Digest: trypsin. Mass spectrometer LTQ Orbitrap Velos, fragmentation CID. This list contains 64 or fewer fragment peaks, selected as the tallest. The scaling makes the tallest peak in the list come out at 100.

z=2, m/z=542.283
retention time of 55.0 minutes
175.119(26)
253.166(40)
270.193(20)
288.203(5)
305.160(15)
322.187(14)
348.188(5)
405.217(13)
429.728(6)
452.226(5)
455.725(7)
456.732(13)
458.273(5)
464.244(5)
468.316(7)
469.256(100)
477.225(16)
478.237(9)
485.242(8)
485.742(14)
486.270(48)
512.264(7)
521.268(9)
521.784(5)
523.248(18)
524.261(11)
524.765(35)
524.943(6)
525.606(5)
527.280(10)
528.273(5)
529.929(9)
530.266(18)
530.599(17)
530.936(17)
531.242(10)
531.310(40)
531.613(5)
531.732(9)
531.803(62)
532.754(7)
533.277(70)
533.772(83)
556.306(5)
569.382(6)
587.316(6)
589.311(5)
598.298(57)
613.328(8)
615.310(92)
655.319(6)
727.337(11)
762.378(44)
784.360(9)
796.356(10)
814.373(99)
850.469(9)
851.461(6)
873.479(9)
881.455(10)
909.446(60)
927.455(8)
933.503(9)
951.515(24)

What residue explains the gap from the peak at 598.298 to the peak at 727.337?
A difference of 129.039 is observed; it matches glutamate (E), residue mass 129.043.

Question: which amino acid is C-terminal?
The residue is arginine (R).

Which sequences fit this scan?
IRSEEFFR - 0.99

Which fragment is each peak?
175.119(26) y_1
253.166(40) b_2-17
270.193(20) b_2
288.203(5) none
305.160(15) y_2-17
322.187(14) y_2
348.188(5) none
405.217(13) none
429.728(6) none
452.226(5) y_3-17
455.725(7) none
456.732(13) none
458.273(5) a_4
464.244(5) none
468.316(7) none
469.256(100) y_3
477.225(16) y_7-17^2+
478.237(9) none
485.242(8) none
485.742(14) y_7^2+
486.270(48) b_4
512.264(7) none
521.268(9) none
521.784(5) none
523.248(18) none
524.261(11) none
524.765(35) none
524.943(6) none
525.606(5) none
527.280(10) none
528.273(5) none
529.929(9) none
530.266(18) none
530.599(17) none
530.936(17) none
531.242(10) none
531.310(40) none
531.613(5) none
531.732(9) none
531.803(62) none
532.754(7) none
533.277(70) precursor-18^2+
533.772(83) precursor-17^2+
556.306(5) none
569.382(6) none
587.316(6) a_5
589.311(5) none
598.298(57) y_4
613.328(8) none
615.310(92) b_5
655.319(6) none
727.337(11) y_5
762.378(44) b_6
784.360(9) none
796.356(10) y_6-18
814.373(99) y_6
850.469(9) none
851.461(6) none
873.479(9) none
881.455(10) a_7
909.446(60) b_7
927.455(8) none
933.503(9) none
951.515(24) none